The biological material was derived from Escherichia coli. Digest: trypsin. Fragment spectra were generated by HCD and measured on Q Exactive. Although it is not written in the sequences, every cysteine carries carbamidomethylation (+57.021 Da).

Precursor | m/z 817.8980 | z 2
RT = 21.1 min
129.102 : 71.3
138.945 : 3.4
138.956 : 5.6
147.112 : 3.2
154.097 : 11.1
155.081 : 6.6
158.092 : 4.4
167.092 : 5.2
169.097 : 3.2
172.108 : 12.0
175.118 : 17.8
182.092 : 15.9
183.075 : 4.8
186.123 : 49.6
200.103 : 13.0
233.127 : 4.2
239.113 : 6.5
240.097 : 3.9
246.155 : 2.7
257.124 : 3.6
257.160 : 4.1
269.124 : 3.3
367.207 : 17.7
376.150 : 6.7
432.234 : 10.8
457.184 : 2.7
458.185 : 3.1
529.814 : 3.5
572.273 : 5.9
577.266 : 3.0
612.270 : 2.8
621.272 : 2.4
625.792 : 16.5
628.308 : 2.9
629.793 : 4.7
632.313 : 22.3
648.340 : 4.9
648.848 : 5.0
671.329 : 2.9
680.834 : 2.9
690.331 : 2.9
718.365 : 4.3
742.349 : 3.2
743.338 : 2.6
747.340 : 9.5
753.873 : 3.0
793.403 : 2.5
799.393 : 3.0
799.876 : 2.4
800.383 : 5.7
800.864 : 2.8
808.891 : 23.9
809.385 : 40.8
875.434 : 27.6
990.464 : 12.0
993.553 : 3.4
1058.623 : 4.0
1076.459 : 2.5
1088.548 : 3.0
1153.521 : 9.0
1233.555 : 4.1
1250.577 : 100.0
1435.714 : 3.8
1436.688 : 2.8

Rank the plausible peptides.
QAGKPYDKDAEWAR
Confidence in the match: very high

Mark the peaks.
* 1250.577 = y10
* 186.123 = int(GK)
* 809.385 = prec-NH3^2
* 875.434 = y7
* 808.891 = prec-H2O^2
* 632.313 = y5
* 175.118 = y1
* 367.207 = b4-H2O
* 625.792 = y10^2
* 182.092 = b2-H2O
* 200.103 = b2
* 990.464 = y8
* 172.108 = a2
* 432.234 = y3
* 747.340 = y6
* 1153.521 = y9
* 376.150 = int(PYD)
* 239.113 = b3-H2O
* 183.075 = b2-NH3
* 158.092 = y1-NH3
* 1233.555 = y10-NH3
* 257.160 = int(AGK)
* 240.097 = b3-NH3
* 257.124 = b3
* 742.349 = b7-H2O
* 753.873 = y13^2
* 577.266 = y9^2
* 628.308 = b6-NH3
* 680.834 = y11-H2O^2
* 246.155 = y2
* 743.338 = b7-NH3

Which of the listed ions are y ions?
y1, y2, y3, y5, y6, y7, y8, y9, y10 and y13.

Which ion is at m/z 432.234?
The ion y3 gives the peak at m/z 432.234; it corresponds to the last 3 residues (WAR), charge 1+.

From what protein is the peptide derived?
Anhydro-N-acetylmuramic acid kinase (anmK, Q8X644), residues 202 to 215.

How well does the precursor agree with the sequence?
The computed m/z is 817.8997; the error is therefore -2.1 ppm.